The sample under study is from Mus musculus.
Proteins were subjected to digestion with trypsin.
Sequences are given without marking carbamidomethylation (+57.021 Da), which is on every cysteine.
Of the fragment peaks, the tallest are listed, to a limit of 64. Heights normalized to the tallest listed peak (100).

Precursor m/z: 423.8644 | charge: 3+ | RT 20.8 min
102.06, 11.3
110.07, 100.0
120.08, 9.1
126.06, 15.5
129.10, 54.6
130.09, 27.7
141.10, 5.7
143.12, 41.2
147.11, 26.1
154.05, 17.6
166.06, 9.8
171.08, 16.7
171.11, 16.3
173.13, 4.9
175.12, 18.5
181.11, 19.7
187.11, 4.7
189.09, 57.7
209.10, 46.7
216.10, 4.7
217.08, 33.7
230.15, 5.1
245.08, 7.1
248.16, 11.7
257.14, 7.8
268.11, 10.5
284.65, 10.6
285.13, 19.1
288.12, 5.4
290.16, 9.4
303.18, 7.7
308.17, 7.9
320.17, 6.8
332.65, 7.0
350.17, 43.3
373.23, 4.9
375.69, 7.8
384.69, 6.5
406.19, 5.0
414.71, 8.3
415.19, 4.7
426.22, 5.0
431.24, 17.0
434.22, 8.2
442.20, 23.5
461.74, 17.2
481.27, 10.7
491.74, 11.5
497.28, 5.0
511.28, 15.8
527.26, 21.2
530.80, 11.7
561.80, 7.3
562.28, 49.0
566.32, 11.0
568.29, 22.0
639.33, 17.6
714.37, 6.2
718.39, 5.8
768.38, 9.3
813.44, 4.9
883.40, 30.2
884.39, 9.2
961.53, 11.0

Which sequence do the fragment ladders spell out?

Since the precursor at m/z 423.8644 has charge 3+, its neutral mass is 1268.571 Da.

y fragments, read from the C-terminus, starting with one water and one proton (19.018):
y1 175.12: +156.10 = R
y2 303.18: +128.06 = Q
y3 431.24: +128.06 = Q
y4 568.29: +137.05 = H
y5 639.33: +71.04 = A
y6 768.38: +129.05 = E
y7 883.40: +115.02 = D
What is left from the last y ion to MH+: 386.18 = a gap of unknown composition

b ladder from the N-terminus, baseline proton = 1.007:
b2 217.08: +216.07 = a gap consistent with D + T, or E + S
b3 288.12: +71.04 = A

b 288.12 plus y 883.40 differs from the neutral mass plus two protons by 99.07 = V

Putting the steps together: (216.07 Da)AVDEAHQQR. This is not a full sequence.

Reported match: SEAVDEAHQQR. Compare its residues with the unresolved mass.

Gap 216.07 -> SE (216.075)
The whole peptide comes to 1268.575 Da, against 1268.571 measured.

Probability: 0.99
Peaks accounted for: 102.06 imm(E); 110.07 imm(H); 175.12 y1; 189.09 a2; 217.08 b2; 284.65 y4(2+); 288.12 b3; 303.18 y2; 320.17 y5(2+); 375.69 y6-H2O(2+); 384.69 y6(2+); 431.24 y3; 442.20 y7(2+); 491.74 y8(2+); 527.26 y9(2+); 568.29 y4; 639.33 y5; 768.38 y6; 883.40 y7